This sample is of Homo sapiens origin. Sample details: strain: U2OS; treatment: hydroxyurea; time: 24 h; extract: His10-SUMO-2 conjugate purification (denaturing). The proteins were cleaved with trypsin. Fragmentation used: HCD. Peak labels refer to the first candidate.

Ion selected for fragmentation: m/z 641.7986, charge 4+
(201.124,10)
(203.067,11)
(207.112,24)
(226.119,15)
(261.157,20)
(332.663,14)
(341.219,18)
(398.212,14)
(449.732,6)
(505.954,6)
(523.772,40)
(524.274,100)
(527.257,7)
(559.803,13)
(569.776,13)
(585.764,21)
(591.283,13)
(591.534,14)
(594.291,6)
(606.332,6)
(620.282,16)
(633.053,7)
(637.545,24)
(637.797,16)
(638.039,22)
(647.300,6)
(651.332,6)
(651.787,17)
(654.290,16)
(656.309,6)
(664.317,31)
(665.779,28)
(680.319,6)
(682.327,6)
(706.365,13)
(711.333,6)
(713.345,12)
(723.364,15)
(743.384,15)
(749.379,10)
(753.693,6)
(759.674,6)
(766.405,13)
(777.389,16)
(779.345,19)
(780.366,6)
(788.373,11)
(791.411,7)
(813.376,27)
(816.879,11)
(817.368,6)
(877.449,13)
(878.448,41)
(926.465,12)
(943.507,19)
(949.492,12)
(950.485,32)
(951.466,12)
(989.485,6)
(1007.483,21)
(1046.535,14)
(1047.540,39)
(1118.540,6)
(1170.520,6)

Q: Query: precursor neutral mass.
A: 2563.165 Da = 4 × (m/z − 1.00728).

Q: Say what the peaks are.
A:
b2: 203.07
y2: 261.16
y5++: 332.66
y3: 398.21
int HVRM: 524.27
y4: 527.26
b10++: 585.76
y19++++: 591.28
y19++++ 13C: 591.53
prec-NH3++++: 637.55
prec-NH3++++ 13C: 637.80
y5: 664.32
b11++: 665.78
y16+++: 680.32
b6: 682.33
y17+++: 713.35
b13++: 779.35
b7: 813.38
y7: 878.45
b8: 926.47
y8-H2O: 989.49
y8: 1007.48
b10: 1170.52

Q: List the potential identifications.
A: SDSHVRMLEDC[Carbamidomethyl]VQETIHEHNK
How sure: 99%
Lower-ranked matches: none